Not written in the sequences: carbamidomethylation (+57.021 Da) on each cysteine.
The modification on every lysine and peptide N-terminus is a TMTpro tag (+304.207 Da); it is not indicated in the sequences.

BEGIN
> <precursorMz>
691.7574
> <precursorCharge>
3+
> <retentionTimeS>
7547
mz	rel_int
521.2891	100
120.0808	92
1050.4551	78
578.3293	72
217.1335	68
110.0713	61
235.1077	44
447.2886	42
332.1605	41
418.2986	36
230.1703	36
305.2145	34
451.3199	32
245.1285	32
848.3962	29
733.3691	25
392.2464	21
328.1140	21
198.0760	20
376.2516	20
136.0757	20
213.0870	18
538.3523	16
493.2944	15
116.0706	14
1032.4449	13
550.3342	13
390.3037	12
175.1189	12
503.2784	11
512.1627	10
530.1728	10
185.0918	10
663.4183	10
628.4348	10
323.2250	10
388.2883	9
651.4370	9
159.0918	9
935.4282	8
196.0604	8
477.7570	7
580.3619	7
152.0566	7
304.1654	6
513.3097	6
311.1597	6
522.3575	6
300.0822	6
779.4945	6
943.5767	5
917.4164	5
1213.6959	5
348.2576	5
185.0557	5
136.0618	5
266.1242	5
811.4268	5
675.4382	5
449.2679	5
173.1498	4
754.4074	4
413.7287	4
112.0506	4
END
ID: IPLLSDLTHQISK
Confidence in the match: fairly high
PTMs: only the fixed ones
Formula: C82[13C]14H163N19[15N]4O26
Error: +0.6 ppm
Share of listed intensity explained: 17%
Bonds covered: 7 of 12
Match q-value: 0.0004
Protein: Peroxiredoxin-4 (PRDX4, Q13162)
Location: 174-186
Organism: Homo sapiens
Measured neutral mass: 2072.250 Da
Order taken from the database: P2-L3, L4-D6, L7-H9
Peaks accounted for: [(110.0713, "imm(H)"), (305.2145, "whole tag"), (390.3037, "a1"), (418.2986, "b1"), (451.3199, "y1"), (538.3523, "y2"), (628.4348, "b3"), (651.4370, "y3"), (779.4945, "y4"), (943.5767, "b6")]

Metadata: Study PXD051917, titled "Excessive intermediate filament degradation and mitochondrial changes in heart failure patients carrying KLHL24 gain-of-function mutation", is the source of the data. The biological source of the sample is Homo sapiens. Protease for the digest: trypsin. Measured on Orbitrap Exploris 480 (HCD).